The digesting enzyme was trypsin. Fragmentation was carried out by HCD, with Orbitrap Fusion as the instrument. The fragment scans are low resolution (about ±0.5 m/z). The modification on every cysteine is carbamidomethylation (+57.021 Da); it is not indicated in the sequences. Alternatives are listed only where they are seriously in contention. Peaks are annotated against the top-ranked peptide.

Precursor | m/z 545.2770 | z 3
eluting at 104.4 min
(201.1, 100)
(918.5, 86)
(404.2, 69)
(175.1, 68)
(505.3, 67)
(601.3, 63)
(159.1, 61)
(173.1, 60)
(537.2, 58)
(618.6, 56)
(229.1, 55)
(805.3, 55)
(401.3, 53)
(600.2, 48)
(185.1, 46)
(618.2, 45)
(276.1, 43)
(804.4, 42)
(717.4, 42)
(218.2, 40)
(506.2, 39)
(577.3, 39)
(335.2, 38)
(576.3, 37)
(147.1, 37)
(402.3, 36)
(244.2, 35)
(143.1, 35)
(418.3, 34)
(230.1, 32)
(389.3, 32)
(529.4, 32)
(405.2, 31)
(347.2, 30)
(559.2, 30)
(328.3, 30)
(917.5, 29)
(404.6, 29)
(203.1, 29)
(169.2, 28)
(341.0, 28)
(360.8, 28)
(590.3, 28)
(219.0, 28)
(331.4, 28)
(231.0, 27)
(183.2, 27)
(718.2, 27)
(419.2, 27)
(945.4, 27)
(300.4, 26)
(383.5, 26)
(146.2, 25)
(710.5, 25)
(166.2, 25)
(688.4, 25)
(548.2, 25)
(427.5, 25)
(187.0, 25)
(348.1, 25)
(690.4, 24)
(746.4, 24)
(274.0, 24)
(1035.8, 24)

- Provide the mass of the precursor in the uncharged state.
  With 1.00728 as the proton mass, (m/z − 1.00728) × 3 = 1632.809 Da.

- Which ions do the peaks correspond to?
  y1 +K = 147.1; y2 +A = 218.2; y3 +W = 404.2; y4 +T = 505.3; y5 +A = 576.3; y7 +DL = 804.4; y8 +I = 917.5; b2 +EA = 201.1; b6 = 618.2; b9 +VID = 945.4; b2-H2O = 183.2; b6-H2O = 600.2; a2 = 173.1; a3 = 244.2; a6 = 590.3; b7 or y13++ = 717.4; immonium W = 159.1

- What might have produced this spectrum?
  EAAM[Oxidation]QAVIDLATWAK (0.99)

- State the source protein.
  ABC transporter domain-containing protein (AB1Y20_005507, A0AB34J6F6), residues 44 to 58.

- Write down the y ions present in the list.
  y1, y2, y3, y4, y5, y7 and y8.